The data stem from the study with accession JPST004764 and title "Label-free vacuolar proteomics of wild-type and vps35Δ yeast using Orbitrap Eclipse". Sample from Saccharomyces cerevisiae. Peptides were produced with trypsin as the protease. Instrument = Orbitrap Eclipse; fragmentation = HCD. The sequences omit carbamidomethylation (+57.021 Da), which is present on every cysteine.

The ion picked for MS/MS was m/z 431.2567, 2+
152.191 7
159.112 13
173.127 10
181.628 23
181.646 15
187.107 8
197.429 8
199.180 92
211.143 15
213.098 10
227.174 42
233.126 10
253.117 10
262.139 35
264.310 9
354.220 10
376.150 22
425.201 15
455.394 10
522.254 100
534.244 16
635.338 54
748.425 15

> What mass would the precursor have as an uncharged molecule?
Mass (neutral) 860.499 Da, computed as (m/z − 1.00728) × 2.

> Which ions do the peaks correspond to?
262.139: y2 +DK | 425.201: y3 +Y | 522.254: y4 +P | 635.338: y5 +I | 748.425: y6 +I | 227.174: b2 +LI | 253.117: y4-NH3++ | 199.180: a2 | 211.143: int(IP) | 376.150: int(PYD)

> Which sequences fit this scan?
LIIPYDK
Match confidence: 99%

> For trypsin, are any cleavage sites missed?
No, none.

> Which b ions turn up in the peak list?
b2.